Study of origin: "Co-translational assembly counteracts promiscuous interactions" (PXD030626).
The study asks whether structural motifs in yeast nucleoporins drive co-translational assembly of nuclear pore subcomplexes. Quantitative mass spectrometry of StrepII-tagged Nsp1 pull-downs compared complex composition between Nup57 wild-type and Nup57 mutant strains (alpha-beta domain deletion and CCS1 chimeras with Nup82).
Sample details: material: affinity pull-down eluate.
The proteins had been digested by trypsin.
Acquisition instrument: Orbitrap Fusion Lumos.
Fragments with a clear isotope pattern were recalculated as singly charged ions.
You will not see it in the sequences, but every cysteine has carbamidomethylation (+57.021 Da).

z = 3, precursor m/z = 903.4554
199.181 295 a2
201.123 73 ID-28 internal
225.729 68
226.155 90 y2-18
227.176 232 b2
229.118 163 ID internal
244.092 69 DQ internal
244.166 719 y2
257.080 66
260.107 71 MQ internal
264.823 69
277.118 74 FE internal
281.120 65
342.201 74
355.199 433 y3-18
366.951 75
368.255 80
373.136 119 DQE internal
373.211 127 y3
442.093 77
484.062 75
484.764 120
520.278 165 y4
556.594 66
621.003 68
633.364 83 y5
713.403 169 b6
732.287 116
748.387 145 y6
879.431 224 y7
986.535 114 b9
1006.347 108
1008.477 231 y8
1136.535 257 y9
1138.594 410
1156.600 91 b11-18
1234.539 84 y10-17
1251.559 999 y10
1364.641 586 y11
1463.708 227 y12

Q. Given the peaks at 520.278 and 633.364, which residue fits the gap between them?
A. The spacing comes out at 113.086. That corresponds to leucine or isoleucine (L/I), residue mass 113.084.

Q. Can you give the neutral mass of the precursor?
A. In daltons, 2707.344, from (m/z − 1.00728) × 3.

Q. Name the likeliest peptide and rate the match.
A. LIMQNLTTATSAVIDQEMDLFEPK
ID confidence: secure

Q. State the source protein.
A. Kinesin-like protein CIN8 (CIN8, P27895), residues 790 to 813.

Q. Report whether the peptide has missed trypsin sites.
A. Zero missed sites.